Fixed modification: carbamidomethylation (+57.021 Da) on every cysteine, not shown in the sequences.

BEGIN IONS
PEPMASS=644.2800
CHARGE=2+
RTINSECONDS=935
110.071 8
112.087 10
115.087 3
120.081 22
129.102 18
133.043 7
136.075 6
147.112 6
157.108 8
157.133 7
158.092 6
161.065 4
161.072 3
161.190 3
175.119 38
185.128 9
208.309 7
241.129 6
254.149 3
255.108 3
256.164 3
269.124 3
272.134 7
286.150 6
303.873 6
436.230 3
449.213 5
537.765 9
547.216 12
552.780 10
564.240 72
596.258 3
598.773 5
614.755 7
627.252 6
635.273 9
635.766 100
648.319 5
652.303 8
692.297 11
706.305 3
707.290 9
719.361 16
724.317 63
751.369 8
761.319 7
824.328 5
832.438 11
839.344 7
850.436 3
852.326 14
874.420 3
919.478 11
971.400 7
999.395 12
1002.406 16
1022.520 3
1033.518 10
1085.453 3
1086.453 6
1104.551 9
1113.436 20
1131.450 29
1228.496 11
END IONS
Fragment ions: 175.119 [y1]; 436.230 [y3]; 596.258 [y4]; 724.317 [y5]; 839.344 [y6]; 1002.406 [y7]; 1131.450 [y8]; 286.150 [b2]; 449.213 [b3]; 564.240 [b4]; 692.297 [b5]; 852.326 [b6]; 999.395 [b7]; 1113.436 [b8]; 157.108 [y1-H2O]; 158.092 [y1-NH3]; 272.134 [y2-NH3]; 707.290 [y5-NH3]; 269.124 [b2-NH3]; 547.216 [b4-NH3]; 824.328 [a6]; 971.400 [a7]; 635.273 [prec-H2O++]; 635.766 [prec-NH3++]; 112.087 [imm. R-NH3]; 120.081 [imm. F]; 133.043 [imm. C(cam)]; 136.075 [imm. Y]
Interpretation: REYDQCFNR
Match probability: 99%
PTMs: only the fixed ones
Molecular formula: C53H78N18O18S
Calculated monoisotopic mass: 1286.5462 Da
Backbone bonds with an ion: 8 of 8
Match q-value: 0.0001
Protein match: TP53-regulated inhibitor of apoptosis 1 (TRIAP1, O43715)
Location: 13-21
Species: Homo sapiens
Neutral mass: 1286.545 Da
Residues whose order the peaks leave open: none

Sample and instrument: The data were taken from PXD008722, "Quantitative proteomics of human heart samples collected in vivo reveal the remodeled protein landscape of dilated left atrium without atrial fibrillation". The sample was taken from Homo sapiens. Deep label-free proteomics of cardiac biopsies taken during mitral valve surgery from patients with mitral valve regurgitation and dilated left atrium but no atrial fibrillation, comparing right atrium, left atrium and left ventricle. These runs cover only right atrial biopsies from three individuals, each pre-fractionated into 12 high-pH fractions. Experimental condition: material: right atrium biopsy; clinical group: mitral valve regurgitation; fraction: 4. Protein digestion was performed with trypsin. The mass spectrometer used was Q Exactive, with HCD as the fragmentation method.